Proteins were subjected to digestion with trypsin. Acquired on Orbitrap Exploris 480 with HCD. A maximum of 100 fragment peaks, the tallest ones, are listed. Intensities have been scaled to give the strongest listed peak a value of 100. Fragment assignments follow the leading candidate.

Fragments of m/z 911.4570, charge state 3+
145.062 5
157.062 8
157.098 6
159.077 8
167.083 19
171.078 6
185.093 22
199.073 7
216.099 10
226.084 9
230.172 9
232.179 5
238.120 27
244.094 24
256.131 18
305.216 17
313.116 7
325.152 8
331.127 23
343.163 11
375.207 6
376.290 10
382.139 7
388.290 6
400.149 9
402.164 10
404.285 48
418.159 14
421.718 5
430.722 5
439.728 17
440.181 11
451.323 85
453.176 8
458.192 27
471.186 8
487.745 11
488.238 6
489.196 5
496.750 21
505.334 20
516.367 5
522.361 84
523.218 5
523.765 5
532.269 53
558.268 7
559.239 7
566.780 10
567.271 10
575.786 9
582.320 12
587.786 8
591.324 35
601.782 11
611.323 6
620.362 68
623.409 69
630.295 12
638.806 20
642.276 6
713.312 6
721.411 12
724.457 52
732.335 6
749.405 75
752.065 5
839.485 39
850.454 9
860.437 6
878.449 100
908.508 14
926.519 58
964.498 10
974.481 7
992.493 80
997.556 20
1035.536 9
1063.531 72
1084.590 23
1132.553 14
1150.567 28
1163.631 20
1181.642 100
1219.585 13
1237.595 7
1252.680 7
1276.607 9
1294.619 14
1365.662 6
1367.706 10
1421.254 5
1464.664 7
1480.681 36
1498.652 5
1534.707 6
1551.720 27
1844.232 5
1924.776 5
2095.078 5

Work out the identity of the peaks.
| m/z | ion |
|---|---|
| 451.323 | y1+ +K[TMTpro] |
| 522.361 | y2+ +A |
| 623.409 | y3+ +T |
| 724.457 | y4+ +T |
| 839.485 | y5+ +D |
| 926.519 | y6+ +S |
| 997.556 | y7+ +A |
| 1084.590 | y8+ +S |
| 1181.642 | y9+ +P |
| 591.324 | y9++ |
| 1252.680 | y10+ +A |
| 1367.706 | y11+ +D |
| 404.285 | b1+ +[TMTpro]-V |
| 505.334 | b2+ +T |
| 620.362 | b3+ +D |
| 749.405 | b4+ +E |
| 878.449 | b5+ +E |
| 992.493 | b6+ +N |
| 1063.531 | b7+ +A |
| 1150.567 | b8+ +S |
| 1237.595 | b9+ +S |
| 1294.619 | b10+ +G |
| 1365.662 | b11+ +A |
| 1480.681 | b12+ +D |
| 1551.720 | b13+ +A |
| 908.508 | y6-H2O+ |
| 1163.631 | y9-H2O+ |
| 582.320 | y9-H2O++ |
| 860.437 | b5-H2O+ |
| 974.481 | b6-H2O+ |
| 1132.553 | b8-H2O+ |
| 1219.585 | b9-H2O+ |
| 1276.607 | b10-H2O+ |
| 1534.707 | b13-NH3+ |
| 376.290 | a1+ |
| 721.411 | a4+ |
| 850.454 | a5+ |
| 964.498 | a6+ |
| 1035.536 | a7+ |
| 145.062 | int SG |
| 157.098 | int PS-CO |
| 159.077 | int AS |
| 167.083 | int PS-H2O |
| 185.093 | int PS |
| 216.099 | int SGA |
| 226.084 | int EN-H2O |
| 238.120 | int APS-H2O |
| 244.094 | int EN |
| 256.131 | int APS |
| 331.127 | int SGAD |
| 343.163 | int PSAS |
| 402.164 | int ENAS |
| 458.192 | int PSASD |
| 559.239 | int PSASDT |
| 305.216 | whole tag |

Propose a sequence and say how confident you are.
[TMTpro]-VTDEENASSGADAPSASDTTAK[TMTpro] [0.99]

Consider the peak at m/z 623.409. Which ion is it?
At m/z 623.409 the ion is y3+, which denotes the last 3 residues (TAK), charge 1+.

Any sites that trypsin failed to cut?
No.